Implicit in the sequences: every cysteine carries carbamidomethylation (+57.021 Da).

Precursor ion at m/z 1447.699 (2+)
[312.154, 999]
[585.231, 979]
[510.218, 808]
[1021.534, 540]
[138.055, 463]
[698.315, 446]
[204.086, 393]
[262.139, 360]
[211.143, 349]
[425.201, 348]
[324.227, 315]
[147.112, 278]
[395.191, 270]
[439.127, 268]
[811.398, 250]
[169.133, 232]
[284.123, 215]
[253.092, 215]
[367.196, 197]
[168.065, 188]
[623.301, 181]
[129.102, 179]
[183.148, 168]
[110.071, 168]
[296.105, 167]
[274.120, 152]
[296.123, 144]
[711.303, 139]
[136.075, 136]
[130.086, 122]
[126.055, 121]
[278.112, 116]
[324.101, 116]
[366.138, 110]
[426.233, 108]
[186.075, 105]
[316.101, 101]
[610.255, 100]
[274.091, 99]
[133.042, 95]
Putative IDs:
1. [Gln->pyro-Glu]-QSPVDIDTGTAQHDPSLQPLLICYDK | strong
PTMs: cyclisation to pyroglutamate on the N-terminus | Chemical formula: C126H196N32O44S | Calculated monoisotopic mass: 2893.3804 Da | Intensity explained: 79% | Cleavages seen: 11 of 25 | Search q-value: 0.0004 | Protein: Carbonic anhydrase 2 (Ca2, P27139) | Position in protein: 28-53 | Species: Rattus norvegicus | Neutral mass: 2893.383 Da | Residues whose order the peaks leave open: Q1-P3, D7-Q18, P19-L20
Identified fragments: 110.07 -> imm(H) | 129.10 -> y1-H2O+ | 130.09 -> y1-NH3+ | 133.04 -> imm(C(cam)) | 136.08 -> imm(Y) | 147.11 -> y1+ | 183.15 -> int(PL-CO) | 211.14 -> int(PL) | 253.09 -> int(HD) | 262.14 -> y2+ | 274.12 -> int(IC) | 278.11 -> b3-H2O+ | 296.11 -> int(CY-CO) | 296.12 -> b3+ | 312.15 -> int(PVD) | 324.10 -> int(CY) | 324.23 -> int(PLL) | 367.20 -> a4+ | 395.19 -> b4+ | 425.20 -> y3+ | 426.23 -> int(PSLQ) | 439.13 -> int(CYD) | 510.22 -> b5+ | 585.23 -> y4+ | 623.30 -> b6+ | 698.32 -> y5+ | 811.40 -> y6+ | 1021.53 -> y8+

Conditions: Sample organism: Rattus norvegicus. Conditions of this sample: method: nanoLC-MS/MS, data-dependent acquisition, label-free. Digestion enzyme: trypsin.